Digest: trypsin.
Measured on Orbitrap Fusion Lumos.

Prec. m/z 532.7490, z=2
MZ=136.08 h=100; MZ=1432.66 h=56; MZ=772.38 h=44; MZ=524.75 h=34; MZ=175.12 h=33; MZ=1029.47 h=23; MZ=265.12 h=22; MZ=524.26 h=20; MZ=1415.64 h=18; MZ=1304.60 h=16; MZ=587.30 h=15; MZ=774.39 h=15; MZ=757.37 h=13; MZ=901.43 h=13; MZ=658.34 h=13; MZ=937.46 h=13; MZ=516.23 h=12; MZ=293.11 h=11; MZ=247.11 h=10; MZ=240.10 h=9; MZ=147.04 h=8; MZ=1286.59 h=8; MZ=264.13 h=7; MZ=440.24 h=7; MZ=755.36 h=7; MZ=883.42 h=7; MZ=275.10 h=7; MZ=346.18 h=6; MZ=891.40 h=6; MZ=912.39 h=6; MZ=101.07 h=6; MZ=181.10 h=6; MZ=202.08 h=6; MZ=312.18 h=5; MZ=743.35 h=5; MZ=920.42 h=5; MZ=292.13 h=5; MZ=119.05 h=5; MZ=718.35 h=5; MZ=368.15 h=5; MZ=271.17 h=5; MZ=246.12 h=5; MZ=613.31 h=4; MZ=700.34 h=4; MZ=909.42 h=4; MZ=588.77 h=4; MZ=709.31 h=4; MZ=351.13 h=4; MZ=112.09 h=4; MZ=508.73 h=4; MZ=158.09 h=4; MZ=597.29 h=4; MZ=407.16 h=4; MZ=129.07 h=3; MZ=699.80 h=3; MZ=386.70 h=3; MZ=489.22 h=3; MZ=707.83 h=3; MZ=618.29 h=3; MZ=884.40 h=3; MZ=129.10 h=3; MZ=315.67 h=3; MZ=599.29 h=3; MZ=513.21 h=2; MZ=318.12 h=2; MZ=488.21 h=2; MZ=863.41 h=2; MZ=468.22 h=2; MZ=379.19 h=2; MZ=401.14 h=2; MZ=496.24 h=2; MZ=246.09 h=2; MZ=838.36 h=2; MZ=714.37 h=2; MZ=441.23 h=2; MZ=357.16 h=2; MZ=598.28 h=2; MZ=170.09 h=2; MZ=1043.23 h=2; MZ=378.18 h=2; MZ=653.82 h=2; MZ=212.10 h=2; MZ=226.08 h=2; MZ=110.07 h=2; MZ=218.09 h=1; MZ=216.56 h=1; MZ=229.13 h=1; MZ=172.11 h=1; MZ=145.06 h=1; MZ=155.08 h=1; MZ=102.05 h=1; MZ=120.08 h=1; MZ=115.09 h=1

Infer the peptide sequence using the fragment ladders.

The precursor has m/z 532.7490 and charge 2+, which gives a neutral mass of 1063.483 Da.

Starting from water plus a proton (19.018), the y series reads from the C-terminus:
y1 175.12: +156.10 = R
y2 312.18: +137.06 = H
y3 440.24: +128.06 = Q
y4 587.30: +147.06 = F
y5 658.34: +71.04 = A
y6 772.38: +114.04 = N
y7 901.43: +129.05 = E
From the last y ion up to MH+: 163.06 = Y

Reading the b ions from the N-terminus, with a proton (1.007) as the start:
b2 293.11: +292.10 = a gap that fits E + Y (order open)
b3 407.16: +114.05 = N

YENAFQHR matches; calculated mass 1063.484 Da.

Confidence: 99%
Peak annotations: 101.07 imm. Q, 102.05 imm. E, 110.07 imm. H, 112.09 imm. R-NH3, 120.08 imm. F, 136.08 imm. Y, 158.09 y1-NH3, 175.12 y1, 265.12 a2, 275.10 b2-H2O, 293.11 b2, 312.18 y2, 386.70 y6++, 407.16 b3, 440.24 y3, 587.30 y4, 658.34 y5, 755.36 y6-NH3, 772.38 y6, 883.42 y7-H2O, 884.40 y7-NH3, 901.43 y7